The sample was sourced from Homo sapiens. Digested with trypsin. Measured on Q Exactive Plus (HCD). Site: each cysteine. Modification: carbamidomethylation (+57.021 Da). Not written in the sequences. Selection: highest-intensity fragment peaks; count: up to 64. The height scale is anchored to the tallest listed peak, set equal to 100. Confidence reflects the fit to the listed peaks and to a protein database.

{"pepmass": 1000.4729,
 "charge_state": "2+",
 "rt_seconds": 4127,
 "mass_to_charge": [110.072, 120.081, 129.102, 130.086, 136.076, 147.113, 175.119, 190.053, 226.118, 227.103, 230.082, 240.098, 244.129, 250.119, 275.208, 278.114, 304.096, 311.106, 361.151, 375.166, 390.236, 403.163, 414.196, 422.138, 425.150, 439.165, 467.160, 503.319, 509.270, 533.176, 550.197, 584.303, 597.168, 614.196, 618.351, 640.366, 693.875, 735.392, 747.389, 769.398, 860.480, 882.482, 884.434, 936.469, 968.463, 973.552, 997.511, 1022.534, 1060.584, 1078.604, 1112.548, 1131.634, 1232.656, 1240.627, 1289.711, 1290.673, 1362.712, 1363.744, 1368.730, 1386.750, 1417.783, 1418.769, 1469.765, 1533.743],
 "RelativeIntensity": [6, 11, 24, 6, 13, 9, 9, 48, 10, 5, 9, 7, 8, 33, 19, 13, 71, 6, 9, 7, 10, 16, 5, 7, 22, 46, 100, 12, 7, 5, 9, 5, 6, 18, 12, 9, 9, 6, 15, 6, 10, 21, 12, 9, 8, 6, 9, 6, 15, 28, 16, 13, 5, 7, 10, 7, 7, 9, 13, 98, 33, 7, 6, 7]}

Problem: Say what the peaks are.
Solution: 467.160 (b_3+) | 1386.750 (y_13+) | 304.096 (b_2+) | 190.053 (b_1+) | 439.165 (a_3+) | 250.119 (int. NY-CO) | 129.102 (y_1-H2O+) | 425.150 (int. NYM[+15.9949]) | 275.208 (y_2+) | 614.196 (b_4+) | 403.163 (b_3-CH4SO+) | 747.389 (y_6+) | 1060.584 (y_9+) | 136.076 (Imm-Y) | 1131.634 (y_10+) | 1368.730 (y_13-H2O+) | 278.114 (int. NY) | 618.351 (y_5+) | 503.319 (y_4+) | 390.236 (y_3+) | 1289.711 (y_12+) | 860.480 (y_7+) | 693.875 (y_13++) | 147.113 (y_1+) | 550.197 (b_4-CH4SO+) | 244.129 (int. DK) | 240.098 (b_2-CH4SO+) | 973.552 (y_8+) | 597.168 (b_4-NH3+) | 311.106 (int. YM[+15.9949]) | 130.086 (y_1-NH3+) | 414.196 (int. PGTAS)

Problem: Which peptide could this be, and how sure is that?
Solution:
1. [+42.0106]-M[+15.9949]NYM[+15.9949]PGTASLIEDIDKK (99%)